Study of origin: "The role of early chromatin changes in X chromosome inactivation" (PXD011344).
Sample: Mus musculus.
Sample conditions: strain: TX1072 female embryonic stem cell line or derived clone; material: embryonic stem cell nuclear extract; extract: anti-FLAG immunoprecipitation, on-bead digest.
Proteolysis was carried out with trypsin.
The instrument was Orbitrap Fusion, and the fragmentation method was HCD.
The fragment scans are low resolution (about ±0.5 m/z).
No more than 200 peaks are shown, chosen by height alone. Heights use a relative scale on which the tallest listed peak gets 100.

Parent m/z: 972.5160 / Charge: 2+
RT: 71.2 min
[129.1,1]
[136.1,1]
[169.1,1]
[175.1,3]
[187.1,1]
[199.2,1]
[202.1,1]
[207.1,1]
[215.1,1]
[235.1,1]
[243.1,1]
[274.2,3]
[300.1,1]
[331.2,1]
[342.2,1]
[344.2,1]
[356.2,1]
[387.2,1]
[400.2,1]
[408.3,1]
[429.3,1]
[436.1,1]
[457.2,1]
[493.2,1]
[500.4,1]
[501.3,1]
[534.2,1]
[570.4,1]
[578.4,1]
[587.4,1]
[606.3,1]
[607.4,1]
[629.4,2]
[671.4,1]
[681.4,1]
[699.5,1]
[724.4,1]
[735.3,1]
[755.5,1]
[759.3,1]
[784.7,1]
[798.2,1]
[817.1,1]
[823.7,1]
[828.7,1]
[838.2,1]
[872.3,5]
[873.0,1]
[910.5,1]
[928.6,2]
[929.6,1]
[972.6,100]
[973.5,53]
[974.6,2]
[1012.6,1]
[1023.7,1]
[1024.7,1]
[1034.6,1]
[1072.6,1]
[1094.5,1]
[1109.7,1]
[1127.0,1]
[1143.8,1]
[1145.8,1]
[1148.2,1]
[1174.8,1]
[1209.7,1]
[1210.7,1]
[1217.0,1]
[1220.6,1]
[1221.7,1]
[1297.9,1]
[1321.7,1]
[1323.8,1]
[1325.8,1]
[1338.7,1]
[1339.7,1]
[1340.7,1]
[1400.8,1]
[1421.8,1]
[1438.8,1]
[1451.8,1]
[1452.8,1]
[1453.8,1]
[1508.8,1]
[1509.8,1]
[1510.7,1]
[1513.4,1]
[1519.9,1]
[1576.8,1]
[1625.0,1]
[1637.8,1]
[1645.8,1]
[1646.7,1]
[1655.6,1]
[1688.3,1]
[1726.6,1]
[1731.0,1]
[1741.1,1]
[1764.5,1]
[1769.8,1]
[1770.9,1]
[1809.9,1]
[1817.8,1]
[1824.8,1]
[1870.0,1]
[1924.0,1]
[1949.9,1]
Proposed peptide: SNPHGIEWLWHSIVIR [99%]
Theoretical neutral mass: 1943.0166 Da
Precursor mass error: +0.4 ppm
Matched intensity: 13%
Bonds covered: 13 of 15
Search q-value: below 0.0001
Protein match: Plakophilin-2 (Pkp2, Q9CQ73)
Protein positions: 583-598
Taxon: Mus musculus
Measured neutral mass: 1943.017 Da
Order taken from the database: S1-N2, V14-I15
Assignments: 175.1 y1, 202.1 b2, 387.2 y3, 408.3 a4, 436.1 b4, 493.2 b5, 500.4 y4, 570.4 y5-NH3, 578.4 a6, 587.4 y5, 606.3 b6, 724.4 y6, 735.3 b7, 823.7 y13^2+, 872.3 y14^2+, 910.5 y7, 1023.7 y8, 1024.7 y8 13C, 1034.6 b9, 1209.7 y9, 1210.7 y9 13C, 1220.6 b10, 1321.7 y10-NH3, 1338.7 y10, 1339.7 y10 13C, 1451.8 y11, 1452.8 y11 13C, 1508.8 y12, 1509.8 y12 13C, 1645.8 y13, 1646.7 y13 13C